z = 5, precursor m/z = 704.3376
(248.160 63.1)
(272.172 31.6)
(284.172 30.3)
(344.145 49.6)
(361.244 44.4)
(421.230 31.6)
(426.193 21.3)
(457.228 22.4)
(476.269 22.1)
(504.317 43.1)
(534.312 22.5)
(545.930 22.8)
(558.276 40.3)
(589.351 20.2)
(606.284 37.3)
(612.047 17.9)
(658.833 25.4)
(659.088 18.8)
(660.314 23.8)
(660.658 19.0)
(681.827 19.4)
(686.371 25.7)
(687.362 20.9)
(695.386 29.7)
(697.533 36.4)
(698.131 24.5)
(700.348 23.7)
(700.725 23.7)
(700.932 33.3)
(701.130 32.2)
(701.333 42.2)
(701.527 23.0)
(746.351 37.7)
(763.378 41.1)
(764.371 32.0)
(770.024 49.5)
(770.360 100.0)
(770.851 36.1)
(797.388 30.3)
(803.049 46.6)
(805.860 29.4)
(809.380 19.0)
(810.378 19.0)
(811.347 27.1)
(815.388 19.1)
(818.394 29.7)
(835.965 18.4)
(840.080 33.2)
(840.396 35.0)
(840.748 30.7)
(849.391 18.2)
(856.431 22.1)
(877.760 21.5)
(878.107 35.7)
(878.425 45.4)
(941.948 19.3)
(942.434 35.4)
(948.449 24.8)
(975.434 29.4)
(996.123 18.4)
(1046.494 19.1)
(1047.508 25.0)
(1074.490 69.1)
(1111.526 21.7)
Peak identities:
  284.17 y2
  421.23 y3
  534.31 y4
  763.38 y6
  948.45 y8
  1111.53 y9
  818.39 y14++
  545.93 y14+++
  1047.51 y19++
  815.39 y23+++
  975.43 b8
  1074.49 b9
  606.28 b10++
  770.36 b14++
  805.86 b15++
  849.39 b16++
  941.95 b18++
  660.66 b19+++
  746.35 b21+++
  770.02 b22+++
  803.05 b23+++
  809.38 y14-H2O++
  840.40 b16-H2O++
  700.73 precursor-H2O^5
  700.93 precursor-NH3^5
  701.13 precursor-NH3^5 isotope
  701.33 precursor-NH3^5 2nd isotope
  701.53 precursor-NH3^5 3rd isotope
Call: FYGRNSSYVHGGVDASGKPQEAVYGQNDIHHK, near certain
Elemental formula: C154H225N47O49; Precursor mass error: -1.2 ppm; Protein: Ras GTPase-activating protein-binding protein 2 (G3bp2, P97379); Position in protein: 33-64; Precursor neutral mass: 3516.652 Da; Order not shown by the fragments: F1-Y8, G11-V13, G17-K18, Q20-E21, G25-Q26, N27-D28, H31-K32

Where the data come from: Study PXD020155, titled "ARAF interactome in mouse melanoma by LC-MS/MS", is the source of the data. Organism: Mus musculus. Sample details: strain: NRAS-mutated mouse melanoma cells; material: cultured melanoma cells; medium: HAM F-12 with 10% fetal bovine serum; extract: anti-ARAF immunoprecipitation, on-bead tryptic digest. Proteins were cut into peptides with trypsin. Acquisition details: instrument Q Exactive HF-X, fragmentation HCD.